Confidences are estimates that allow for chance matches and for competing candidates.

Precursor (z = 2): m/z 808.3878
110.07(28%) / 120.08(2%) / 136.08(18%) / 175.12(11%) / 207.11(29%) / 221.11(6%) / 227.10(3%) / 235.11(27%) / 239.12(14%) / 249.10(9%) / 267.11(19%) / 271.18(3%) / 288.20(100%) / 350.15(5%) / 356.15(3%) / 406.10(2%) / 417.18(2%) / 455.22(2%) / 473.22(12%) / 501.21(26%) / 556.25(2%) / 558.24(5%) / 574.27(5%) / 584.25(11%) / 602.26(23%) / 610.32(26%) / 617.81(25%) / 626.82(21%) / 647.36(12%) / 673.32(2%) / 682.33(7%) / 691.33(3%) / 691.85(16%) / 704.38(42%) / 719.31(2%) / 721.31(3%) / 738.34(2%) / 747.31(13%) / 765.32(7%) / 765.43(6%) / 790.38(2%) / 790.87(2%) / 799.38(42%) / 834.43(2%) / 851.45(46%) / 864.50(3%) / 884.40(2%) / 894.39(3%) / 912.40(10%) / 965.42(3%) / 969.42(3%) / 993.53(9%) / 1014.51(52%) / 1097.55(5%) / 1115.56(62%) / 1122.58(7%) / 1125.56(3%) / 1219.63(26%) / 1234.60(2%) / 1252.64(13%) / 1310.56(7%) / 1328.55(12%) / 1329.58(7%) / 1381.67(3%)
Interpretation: SFEHTYFGPFDLR - high
PTMs: none | Formula: C77H102N18O21 | Calculated mass: 1614.7467 Da | Precursor mass error: +8.9 ppm | Share of listed intensity explained: 84% | Backbone bonds with an ion: 9 of 12 | Source protein: Ly6/PLAUR domain-containing protein 5 (LYPD5, Q6UWN5) | Position in protein: 30-42 | Neutral mass: 1614.761 Da | Stretches of unproven order: S1-F2, P9-D11
What each peak is:
175.12,y1
288.20,y2
647.36,y5
704.38,y6
851.45,y7
1014.51,y8
1115.56,y9
1252.64,y10
626.82,y10^2
1381.67,y11
691.33,y11^2
235.11,b2
501.21,b4
602.26,b5
765.32,b6
912.40,b7
969.42,b8
1328.55,b11
271.18,y2-NH3
834.43,y7-NH3
1097.55,y9-H2O
1234.60,y10-H2O
617.81,y10-H2O^2
682.33,y11-H2O^2
584.25,b5-H2O
747.31,b6-H2O
894.39,b7-H2O
1310.56,b11-H2O
207.11,a2
473.22,a4
574.27,a5
884.40,a7
799.38,precursor-H2O^2
221.11,int(HT-H2O)
239.12,int(HT)
249.10,int(EH-H2O)
267.11,int(EH)
417.18,int(GPFD)
110.07,H immonium
120.08,F immonium
136.08,Y immonium

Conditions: The sample was prepared from Homo sapiens. Precursor fragmentation: HCD.